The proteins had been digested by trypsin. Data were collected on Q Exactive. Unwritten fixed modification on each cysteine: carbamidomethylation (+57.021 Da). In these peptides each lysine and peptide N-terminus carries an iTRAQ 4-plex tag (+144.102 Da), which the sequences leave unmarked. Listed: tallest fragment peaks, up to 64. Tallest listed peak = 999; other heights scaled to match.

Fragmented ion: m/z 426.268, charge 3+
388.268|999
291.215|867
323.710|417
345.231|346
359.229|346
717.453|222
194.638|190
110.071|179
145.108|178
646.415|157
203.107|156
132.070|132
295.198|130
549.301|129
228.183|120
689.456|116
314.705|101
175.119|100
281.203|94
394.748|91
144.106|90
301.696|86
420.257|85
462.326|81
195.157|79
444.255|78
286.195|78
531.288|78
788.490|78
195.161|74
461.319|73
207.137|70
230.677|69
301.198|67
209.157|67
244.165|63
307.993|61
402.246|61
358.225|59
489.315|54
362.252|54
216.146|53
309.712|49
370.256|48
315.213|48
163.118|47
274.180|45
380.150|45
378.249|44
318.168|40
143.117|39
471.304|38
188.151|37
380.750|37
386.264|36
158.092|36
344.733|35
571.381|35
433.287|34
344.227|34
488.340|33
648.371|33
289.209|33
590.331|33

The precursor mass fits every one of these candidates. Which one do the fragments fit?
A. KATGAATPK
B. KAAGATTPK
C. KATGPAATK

It's A: KATGAATPK.

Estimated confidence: 99%
Matched peaks: 145.108 (tag ion) | 194.638 (y2++) | 209.157 (b1++) | 286.195 (b3-H2O++) | 291.215 (y1) | 295.198 (b3++) | 314.705 (b4-H2O++) | 323.710 (b4++) | 359.229 (b5++) | 370.256 (y2-H2O) | 388.268 (y2) | 394.748 (b6++) | 471.304 (y3-H2O) | 488.340 (b2) | 489.315 (y3) | 571.381 (b3-H2O) | 646.415 (b4) | 689.456 (a5) | 717.453 (b5) | 788.490 (b6)